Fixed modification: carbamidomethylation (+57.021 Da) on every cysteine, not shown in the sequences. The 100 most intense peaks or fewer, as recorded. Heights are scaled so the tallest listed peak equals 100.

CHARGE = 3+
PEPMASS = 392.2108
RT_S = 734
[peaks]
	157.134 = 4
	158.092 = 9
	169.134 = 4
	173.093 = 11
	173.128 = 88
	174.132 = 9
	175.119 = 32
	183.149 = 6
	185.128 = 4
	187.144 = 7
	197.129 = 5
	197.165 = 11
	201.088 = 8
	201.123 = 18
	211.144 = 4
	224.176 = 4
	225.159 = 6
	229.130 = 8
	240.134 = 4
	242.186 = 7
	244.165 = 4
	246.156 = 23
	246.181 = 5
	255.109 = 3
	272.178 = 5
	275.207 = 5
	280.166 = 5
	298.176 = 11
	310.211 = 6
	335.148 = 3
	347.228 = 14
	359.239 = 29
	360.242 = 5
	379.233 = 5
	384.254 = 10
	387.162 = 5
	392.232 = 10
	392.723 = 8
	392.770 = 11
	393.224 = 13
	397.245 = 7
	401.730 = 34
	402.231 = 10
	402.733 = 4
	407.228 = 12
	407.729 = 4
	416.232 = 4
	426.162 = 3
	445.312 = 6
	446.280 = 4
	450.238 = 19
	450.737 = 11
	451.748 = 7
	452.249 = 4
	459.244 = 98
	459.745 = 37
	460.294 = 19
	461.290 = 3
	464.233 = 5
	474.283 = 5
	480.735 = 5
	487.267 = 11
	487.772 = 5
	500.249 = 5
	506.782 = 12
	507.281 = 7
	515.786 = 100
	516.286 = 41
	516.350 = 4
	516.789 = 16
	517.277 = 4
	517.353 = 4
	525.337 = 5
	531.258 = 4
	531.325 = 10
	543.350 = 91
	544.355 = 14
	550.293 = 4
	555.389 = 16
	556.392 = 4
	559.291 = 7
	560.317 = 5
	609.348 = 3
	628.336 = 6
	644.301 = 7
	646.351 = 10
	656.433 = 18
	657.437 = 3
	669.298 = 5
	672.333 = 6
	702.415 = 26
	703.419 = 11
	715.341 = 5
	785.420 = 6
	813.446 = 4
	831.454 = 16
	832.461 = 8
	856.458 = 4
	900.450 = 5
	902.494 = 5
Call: GSIDRDATLAR
Certainty: firm
Other candidates: none
Modified residues: none
Theoretical neutral mass: 1173.6102 Da
Mass error: +0.3 ppm
Protein match: Remorin-like (LOC104221604, A0A1U7W1A6)
Residues: 52-62
Neutral mass: 1173.611 Da
Interpreted peaks:
* 175.119 = y1+ +R
* 246.156 = y2+ +A
* 359.239 = y3+ +L
* 460.294 = y4+ +T
* 531.325 = y5+ +A
* 646.351 = y6+ +D
* 401.730 = y7++ +R
* 459.244 = y8++ +D
* 515.786 = y9++ +I
* 644.301 = b6+
* 715.341 = b7+ +A
* 158.092 = y1-NH3+
* 229.130 = y2-NH3+
* 628.336 = y6-H2O+
* 785.420 = y7-NH3+
* 900.450 = y8-NH3+
* 450.238 = y8-H2O++
* 506.782 = y9-H2O++
* 550.293 = y10-H2O++
* 240.134 = b3-H2O+
* 157.134 = internal-LA-CO
* 173.093 = internal-AT
* 173.128 = internal-SI-CO
* 185.128 = internal-LA
* 201.123 = internal-SI
* 387.162 = internal-DRD
* 500.249 = internal-IDRD
* 174.132 = internal-SI-CO iso1
* 360.242 = y3+ iso1
* 402.231 = y7++ iso1
* 402.733 = y7++ iso2
* 450.737 = y8-H2O++ iso1
* 459.745 = y8++ iso1
* 507.281 = y9-H2O++ iso1
* 516.286 = y9++ iso1
* 516.789 = y9++ iso2

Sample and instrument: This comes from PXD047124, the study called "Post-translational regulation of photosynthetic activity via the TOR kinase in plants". Material from Nicotiana benthamiana was analysed. Enzymatic digestion was performed using trypsin. For these measurements the instrument was Q Exactive and fragmentation was done by HCD.